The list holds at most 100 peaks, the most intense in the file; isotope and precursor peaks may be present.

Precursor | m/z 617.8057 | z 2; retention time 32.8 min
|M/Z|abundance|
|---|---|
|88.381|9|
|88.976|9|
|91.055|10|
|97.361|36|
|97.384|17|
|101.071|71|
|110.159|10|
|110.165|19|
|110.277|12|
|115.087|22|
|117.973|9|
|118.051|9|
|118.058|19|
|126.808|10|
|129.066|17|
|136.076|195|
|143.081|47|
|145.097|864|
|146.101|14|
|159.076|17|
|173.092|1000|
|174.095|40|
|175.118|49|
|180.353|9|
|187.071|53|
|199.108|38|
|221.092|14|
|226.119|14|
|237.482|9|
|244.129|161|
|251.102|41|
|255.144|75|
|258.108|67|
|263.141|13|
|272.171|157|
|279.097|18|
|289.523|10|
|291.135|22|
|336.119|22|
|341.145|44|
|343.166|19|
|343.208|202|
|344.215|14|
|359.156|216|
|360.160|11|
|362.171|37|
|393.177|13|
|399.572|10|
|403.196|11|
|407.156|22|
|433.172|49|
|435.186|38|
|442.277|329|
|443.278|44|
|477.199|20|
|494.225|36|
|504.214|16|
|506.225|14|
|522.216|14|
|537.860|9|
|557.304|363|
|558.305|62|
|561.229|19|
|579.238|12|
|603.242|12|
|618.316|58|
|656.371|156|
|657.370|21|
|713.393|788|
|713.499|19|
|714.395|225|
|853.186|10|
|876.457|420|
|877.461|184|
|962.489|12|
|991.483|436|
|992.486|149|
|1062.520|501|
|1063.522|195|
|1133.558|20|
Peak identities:
115.087	internal-AA-CO
136.076	immonium Y
143.081	internal-AA
145.097	a2+
146.101	a2+ 13C
159.076	internal-AD-CO
173.092	b2+
174.095	b2+ 13C
175.118	y1+
187.071	internal-AD
221.092	internal-YG
226.119	b3-H2O+
244.129	b3+
251.102	internal-DY-CO
255.144	y2-NH3+
258.108	internal-AAD
272.171	y2+
279.097	internal-DY
336.119	internal-DYG
341.145	b4-H2O+
343.208	y3+
344.215	y3+ 13C
359.156	b4+
360.160	b4+ 13C
407.156	internal-ADYG
435.186	internal-DYGV
442.277	y4+
443.278	y4+ 13C
494.225	a5+
504.214	b5-H2O+
522.216	b5+
557.304	y5+
558.305	y5+ 13C
561.229	b6-H2O+
579.238	b6+
656.371	y6+
657.370	y6+ 13C
713.393	y7+
714.395	y7+ 13C
876.457	y8+
877.461	y8+ 13C
991.483	y9+
992.486	y9+ 13C
1062.520	y10+
1063.522	y10+ 13C
1133.558	y11+
ID: TAADYGVDVAPR (99%)
Elemental formula: C53H83N15O19 | Monoisotopic mass: 1233.5990 Da | Error: -1.7 ppm | Intensity explained: 92% | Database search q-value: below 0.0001 | Observed mass: 1233.597 Da | Residues whose order the peaks leave open: none

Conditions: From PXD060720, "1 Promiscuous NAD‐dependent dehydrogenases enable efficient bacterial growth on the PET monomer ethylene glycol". Sample origin: Paracoccus denitrificans SD1. Digestion of the proteins employed trypsin. Data were collected with HCD fragmentation on Orbitrap Exploris 480.